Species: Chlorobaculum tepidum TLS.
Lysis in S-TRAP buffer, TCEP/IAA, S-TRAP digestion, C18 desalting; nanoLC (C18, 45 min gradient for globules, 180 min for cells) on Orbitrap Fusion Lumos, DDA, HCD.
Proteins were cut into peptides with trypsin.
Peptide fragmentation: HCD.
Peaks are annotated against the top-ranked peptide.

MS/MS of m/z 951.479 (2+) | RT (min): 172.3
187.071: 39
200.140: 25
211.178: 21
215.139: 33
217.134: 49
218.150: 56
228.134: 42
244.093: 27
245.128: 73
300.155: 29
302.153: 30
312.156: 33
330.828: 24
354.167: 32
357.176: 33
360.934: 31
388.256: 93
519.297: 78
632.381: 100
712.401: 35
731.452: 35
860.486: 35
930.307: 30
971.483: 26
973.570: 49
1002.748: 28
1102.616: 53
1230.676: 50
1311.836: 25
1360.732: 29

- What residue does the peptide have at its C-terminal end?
  Lysine, written K.

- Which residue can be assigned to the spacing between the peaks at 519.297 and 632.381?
  Observed difference: 113.084. Matching residue: leucine or isoleucine (L/I). Residue mass: 113.084.

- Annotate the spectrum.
  - 187.071: b2
- 200.140: y2-H2O
- 218.150: y2
- 228.134: internal LN
- 244.093: internal NE
- 300.155: b3
- 302.153: internal LMG
- 357.176: internal ELN
- 388.256: y4
- 519.297: y5
- 632.381: y6
- 731.452: y7
- 860.486: y8
- 973.570: y9
- 1102.616: y10
- 1230.676: y11

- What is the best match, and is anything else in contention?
  GELNEEQELEVLMGLAK (prob. 99%)